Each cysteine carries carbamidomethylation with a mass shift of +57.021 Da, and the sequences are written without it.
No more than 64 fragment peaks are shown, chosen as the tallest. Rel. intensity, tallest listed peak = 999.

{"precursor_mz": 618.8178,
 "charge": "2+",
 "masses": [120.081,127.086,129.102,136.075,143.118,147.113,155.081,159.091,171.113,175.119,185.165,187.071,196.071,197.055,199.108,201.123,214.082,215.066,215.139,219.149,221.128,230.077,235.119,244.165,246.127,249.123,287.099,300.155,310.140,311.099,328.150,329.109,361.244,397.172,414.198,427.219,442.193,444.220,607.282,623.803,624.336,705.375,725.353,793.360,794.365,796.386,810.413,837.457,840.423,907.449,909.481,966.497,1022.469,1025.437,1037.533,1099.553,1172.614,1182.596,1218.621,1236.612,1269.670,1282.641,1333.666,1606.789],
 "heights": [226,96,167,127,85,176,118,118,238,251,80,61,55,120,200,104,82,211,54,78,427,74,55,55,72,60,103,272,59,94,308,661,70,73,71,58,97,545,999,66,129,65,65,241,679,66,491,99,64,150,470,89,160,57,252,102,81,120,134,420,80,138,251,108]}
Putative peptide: [Acetyl]-DGIVWADYKK
Conf.: 25%
Other candidates: something else (75%)
Neutral mass: 1235.621 Da
Ions assigned: y1-H2O 129.102, Y immonium 136.075, y1 147.113, W immonium 159.091, a2 187.071, b2-H2O 197.055, b2 215.066, a3 300.155, b3-H2O 310.140, b3 328.150, b4 427.219, y5 624.336, y6 810.413, y7 909.481

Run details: The sample was taken from Nicotiana benthamiana. The sample: material: leaf nuclear fractions and isolated Cajal bodies; extract: fluorescence-activated sorted nuclei and particles, crosslink reversed; method: label-free, Orbitrap Exploris 480, top20 HCD; pooled peak list. The sample was digested using trypsin. Fragment peaks have been charge-reduced to 1+ wherever their charge could be determined.